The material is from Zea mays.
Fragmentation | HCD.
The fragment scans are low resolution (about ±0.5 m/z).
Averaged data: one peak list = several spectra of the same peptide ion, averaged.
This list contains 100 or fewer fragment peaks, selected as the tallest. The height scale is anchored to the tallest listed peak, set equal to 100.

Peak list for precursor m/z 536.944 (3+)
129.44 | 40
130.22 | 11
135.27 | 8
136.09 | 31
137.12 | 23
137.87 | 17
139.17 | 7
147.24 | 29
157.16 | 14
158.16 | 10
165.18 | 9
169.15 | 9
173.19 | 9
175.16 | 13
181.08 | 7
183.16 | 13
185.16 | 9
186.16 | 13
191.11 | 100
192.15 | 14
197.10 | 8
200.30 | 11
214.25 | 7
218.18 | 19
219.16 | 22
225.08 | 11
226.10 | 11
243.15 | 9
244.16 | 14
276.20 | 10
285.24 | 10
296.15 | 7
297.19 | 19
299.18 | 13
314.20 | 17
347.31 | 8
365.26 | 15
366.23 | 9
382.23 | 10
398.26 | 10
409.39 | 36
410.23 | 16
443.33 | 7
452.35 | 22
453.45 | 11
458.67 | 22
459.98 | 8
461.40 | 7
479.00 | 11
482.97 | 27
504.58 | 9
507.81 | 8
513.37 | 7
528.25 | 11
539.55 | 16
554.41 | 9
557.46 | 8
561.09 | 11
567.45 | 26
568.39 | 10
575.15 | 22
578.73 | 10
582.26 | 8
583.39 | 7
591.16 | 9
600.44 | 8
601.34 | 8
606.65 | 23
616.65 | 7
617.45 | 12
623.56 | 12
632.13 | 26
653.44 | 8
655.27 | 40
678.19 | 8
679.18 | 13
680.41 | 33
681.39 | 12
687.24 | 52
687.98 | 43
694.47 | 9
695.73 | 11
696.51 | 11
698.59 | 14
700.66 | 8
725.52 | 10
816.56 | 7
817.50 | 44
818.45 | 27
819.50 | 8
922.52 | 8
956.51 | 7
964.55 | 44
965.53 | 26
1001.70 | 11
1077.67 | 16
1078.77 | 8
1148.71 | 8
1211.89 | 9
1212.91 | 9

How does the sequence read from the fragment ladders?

Precursor m/z 536.944 at 3+ works out to 1607.810 Da neutral mass.

The y series goes from the C-terminus, and its starting value is water plus a proton (19.018):
y1 147.24: +128.22 = K/Q
y2 218.18: +70.94 = A
y3 365.26: +147.08 = F
y4 452.35: +87.09 = S
y5 567.45: +115.10 = D
y6 680.41: +112.96 = L/I
y7 817.50: +137.09 = H
y8 964.55: +147.05 = F
y9 1077.67: +113.12 = L/I
y10 1148.71: +71.04 = A
Subtract the last y ion from the whole peptide (MH+): 460.11 = a gap, not read here

Reading the b ions from the N-terminus, with a proton (1.007) as the start:
b2 219.16: +218.15 = possibly A + F, or A + M(+15.99), or C + D, or M + S (order not shown)
b4 461.40: +242.24 = possibly E + L/I, or K/Q + N (order not shown)

What the steps support is [218.15 Da][242.24 Da]ALFHLDSFA(K/Q); they leave the rest open. Leu and Ile weigh the same, so both are written L.

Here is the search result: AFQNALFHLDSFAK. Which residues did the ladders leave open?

218.15 = AF (calculated 218.106)
242.24 = QN (calculated 242.102)
The peptide's calculated mass is 1607.810 Da.

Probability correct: 0.99
Explained peaks:
ion	m/z
y1	147.24
y3^2	183.16
a2	191.11
y2	218.18
b2	219.16
b3 or y3-H2O	347.31
y3	365.26
y7^2	409.39
b4-H2O	443.33
y4	452.35
b4	461.40
y8^2	482.97
y9^2	539.55
y5	567.45
y5+i	568.39
y10^2	575.15
a6	617.45
y11^2	632.13
y6	680.41
y6+i	681.39
y7	817.50
y7+i	818.45
y8	964.55
y8+i	965.53
y9	1077.67
y9+i	1078.77
y10	1148.71